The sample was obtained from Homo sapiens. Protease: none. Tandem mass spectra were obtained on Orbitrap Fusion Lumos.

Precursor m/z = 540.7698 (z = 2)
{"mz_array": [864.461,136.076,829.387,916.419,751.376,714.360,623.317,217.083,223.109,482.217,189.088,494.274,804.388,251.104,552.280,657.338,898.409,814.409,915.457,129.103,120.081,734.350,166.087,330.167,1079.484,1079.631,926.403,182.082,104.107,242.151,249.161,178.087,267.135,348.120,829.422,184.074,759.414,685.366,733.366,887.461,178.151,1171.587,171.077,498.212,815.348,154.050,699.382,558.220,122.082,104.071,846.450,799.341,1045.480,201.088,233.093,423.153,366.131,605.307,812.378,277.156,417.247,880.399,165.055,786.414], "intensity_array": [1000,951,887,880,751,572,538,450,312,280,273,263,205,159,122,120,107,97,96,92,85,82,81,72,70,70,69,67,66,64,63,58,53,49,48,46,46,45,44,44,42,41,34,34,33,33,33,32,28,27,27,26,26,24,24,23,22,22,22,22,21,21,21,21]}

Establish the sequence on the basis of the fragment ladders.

Precursor (2+) at m/z 540.7698: neutral mass 1079.525 Da.

y ions in order from the C-terminus, measured from water plus a proton (19.018):
y1 166.087: +147.069 = F
y2 267.135: +101.048 = T
y4 552.280: +285.145 = a gap (could be E + R, or V + W, in either order)
y5 623.317: +71.037 = A
y6 751.376: +128.059 = Q
y7 864.461: +113.085 = L/I
Delta (MH+ - last y): 216.07 = a gap (could be D + T, or E + S, in either order)

b series, N-terminal end first, starting from the mass of a proton (1.007):
b2 217.083: +216.076 = a gap (could be C + L/I, or D + T, or E + S, in either order)
b3 330.167: +113.084 = L/I
b? 685.366: +355.199 = a stretch that the mass alone does not identify
b? 814.409: +129.043 = E
b? 915.457: +101.048 = T
MH+ minus water minus the last b ion: 147.06 = F

Given the precursor mass, the b ion at 685.366 and the y ion at 552.280 break bonds that are 156.11 apart: R

From these steps alone: [216.076]LQARETF. L is written for L/I.

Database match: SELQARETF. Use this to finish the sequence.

- SE: calculated 216.075, observed 216.076
Its calculated mass is 1079.525 Da, and the precursor gives 1079.525.

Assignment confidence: 99%
Annotation:
m/z 864.461: y7
m/z 751.376: y6
m/z 623.317: y5
m/z 217.083: b2
m/z 189.088: a2
m/z 552.280: y4
m/z 814.409: b7
m/z 915.457: b8
m/z 120.081: F immonium
m/z 734.350: y6-NH3
m/z 166.087: y1
m/z 330.167: b3
m/z 267.135: y2
m/z 685.366: b6
m/z 733.366: y6-H2O
m/z 887.461: a8
m/z 846.450: y7-H2O
m/z 605.307: y5-H2O
m/z 786.414: a7
Likely also present: YSDGYGRVY (2+), giving y1 182.082, b2 251.104, b3 366.131, b4 423.153, y4 494.274, y5 657.338, y6 714.360, b7 799.341, y7 829.387, b8 898.409, y8 916.419